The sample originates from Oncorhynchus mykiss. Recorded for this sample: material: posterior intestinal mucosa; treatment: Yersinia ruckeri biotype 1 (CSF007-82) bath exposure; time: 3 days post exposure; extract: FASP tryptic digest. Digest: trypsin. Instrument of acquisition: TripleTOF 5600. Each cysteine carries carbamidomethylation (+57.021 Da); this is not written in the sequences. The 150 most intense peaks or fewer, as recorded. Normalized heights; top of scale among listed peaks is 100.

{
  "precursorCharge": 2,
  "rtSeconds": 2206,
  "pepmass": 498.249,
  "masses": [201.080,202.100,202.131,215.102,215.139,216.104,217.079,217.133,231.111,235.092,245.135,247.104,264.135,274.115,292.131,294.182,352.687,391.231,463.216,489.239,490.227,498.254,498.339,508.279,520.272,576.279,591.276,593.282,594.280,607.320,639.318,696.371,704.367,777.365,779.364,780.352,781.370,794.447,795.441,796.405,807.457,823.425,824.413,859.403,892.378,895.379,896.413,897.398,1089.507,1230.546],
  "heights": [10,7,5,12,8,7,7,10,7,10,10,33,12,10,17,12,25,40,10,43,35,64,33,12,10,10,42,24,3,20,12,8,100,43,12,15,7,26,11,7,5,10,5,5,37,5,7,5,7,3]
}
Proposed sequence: QYPSEPFK - 90%
Calculated mass: 994.4760 Da; Matched intensity: 33%; Observed mass: 994.483 Da
Fragment ions:
y6 704.367
p-H2O²⁺ 489.239
y3 391.231
y6²⁺ 352.687
y5 607.320
b2 292.131
a2 264.135
y2 294.182
y4 520.272
b2-H2O 274.115